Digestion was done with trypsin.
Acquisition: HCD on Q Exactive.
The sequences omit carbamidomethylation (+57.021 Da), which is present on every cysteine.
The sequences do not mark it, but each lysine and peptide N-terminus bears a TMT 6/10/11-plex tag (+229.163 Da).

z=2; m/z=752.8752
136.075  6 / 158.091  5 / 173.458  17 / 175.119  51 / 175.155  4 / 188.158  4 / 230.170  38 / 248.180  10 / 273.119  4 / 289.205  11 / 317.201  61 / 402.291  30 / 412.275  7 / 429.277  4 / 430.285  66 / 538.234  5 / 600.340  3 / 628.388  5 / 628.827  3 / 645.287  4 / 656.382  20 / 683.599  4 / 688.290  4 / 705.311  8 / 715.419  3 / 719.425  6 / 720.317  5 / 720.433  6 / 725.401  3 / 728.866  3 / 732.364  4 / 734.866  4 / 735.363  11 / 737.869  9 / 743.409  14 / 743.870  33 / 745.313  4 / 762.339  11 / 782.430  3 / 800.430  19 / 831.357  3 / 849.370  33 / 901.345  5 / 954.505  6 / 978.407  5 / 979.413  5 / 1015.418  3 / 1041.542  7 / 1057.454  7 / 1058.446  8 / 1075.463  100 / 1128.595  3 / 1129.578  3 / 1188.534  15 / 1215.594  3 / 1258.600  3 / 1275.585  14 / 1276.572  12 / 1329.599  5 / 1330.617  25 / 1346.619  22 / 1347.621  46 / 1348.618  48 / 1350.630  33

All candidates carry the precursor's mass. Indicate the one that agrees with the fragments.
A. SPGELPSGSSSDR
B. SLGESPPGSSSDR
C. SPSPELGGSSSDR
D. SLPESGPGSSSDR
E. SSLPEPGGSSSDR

D

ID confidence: 99%
Peaks accounted for:
y1-NH3 158.09
y1 175.12
tag ion 230.17
y2-NH3 273.12
a1 289.21
b1 317.20
a2 402.29
b2-H2O 412.28
b2 430.29
y11++ 538.23
a4 628.39
b4 656.38
y7-NH3 688.29
y7 705.31
a5 715.42
b5-H2O 725.40
b5 743.41
prec-H2O++ 743.87
y8-NH3 745.31
y8 762.34
b6-H2O 782.43
b6 800.43
y9-H2O 831.36
y9 849.37
b8 954.51
y10 978.41
y10 iso1 979.41
b9 1041.54
y11-H2O 1057.45
y11-NH3 1058.45
y11 1075.46
y12 1188.53
b11 1215.59
b12 1330.62